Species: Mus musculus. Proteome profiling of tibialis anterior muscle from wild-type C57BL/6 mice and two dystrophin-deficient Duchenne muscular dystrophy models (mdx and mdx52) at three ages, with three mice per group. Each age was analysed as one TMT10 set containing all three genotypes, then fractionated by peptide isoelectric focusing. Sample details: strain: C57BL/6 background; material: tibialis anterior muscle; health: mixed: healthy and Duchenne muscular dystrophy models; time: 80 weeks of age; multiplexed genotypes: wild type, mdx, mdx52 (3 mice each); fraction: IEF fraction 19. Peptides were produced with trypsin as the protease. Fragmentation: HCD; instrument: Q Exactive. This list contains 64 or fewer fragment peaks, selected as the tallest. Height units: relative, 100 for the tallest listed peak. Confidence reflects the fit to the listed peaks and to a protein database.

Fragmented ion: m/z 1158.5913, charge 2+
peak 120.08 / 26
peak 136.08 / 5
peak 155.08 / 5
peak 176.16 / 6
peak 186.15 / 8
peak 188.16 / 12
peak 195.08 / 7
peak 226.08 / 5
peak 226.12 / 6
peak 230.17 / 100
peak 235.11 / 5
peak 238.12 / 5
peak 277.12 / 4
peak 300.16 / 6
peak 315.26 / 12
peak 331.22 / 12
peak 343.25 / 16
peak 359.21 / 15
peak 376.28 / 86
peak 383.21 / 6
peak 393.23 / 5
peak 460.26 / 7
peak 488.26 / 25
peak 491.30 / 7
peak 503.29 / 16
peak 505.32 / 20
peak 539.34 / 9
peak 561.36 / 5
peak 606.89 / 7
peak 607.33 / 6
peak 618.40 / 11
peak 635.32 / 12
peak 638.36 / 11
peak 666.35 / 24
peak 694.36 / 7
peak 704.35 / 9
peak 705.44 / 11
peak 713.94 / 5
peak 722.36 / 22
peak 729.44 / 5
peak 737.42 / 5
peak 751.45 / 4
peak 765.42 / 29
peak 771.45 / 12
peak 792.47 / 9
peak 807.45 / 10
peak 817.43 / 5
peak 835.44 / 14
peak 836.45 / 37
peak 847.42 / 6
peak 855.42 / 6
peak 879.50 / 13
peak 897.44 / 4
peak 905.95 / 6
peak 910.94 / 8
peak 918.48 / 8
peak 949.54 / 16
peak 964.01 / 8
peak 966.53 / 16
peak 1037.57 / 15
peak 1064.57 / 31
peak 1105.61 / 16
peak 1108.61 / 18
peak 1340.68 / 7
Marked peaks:
immonium F: 120.08
int. PAG: 226.12
tag ion: 230.17
int. GEL: 300.16
a1: 331.22
b1: 359.21
y1: 376.28
a2: 460.26
b2: 488.26
y2: 491.30
a3: 607.33
b3: 635.32
a4: 694.36
b4-H2O: 704.35
b4: 722.36
y4: 751.45
a5: 807.45
b5-H2O: 817.43
b5: 835.44
b6-CH4SO: 918.48
y8: 1105.61
Matches:
- [TMT6plex]-EEFSIM[Oxidation]QTPAGELFDK[TMT6plex], probability 99%
Modifications: a TMT 6/10/11-plex tag on the N-terminus, oxidation on M6 and a TMT 6/10/11-plex tag on K16
Theoretical neutral mass: 2315.1761 Da
Bonds covered: 9 of 15
Protein: Stalled ribosome sensor GCN1 (Gcn1, E9PVA8)
Organism: Mus musculus
Precursor neutral mass: 2315.168 Da
Order taken from the database: M6-T8, P9-E12, L13-F14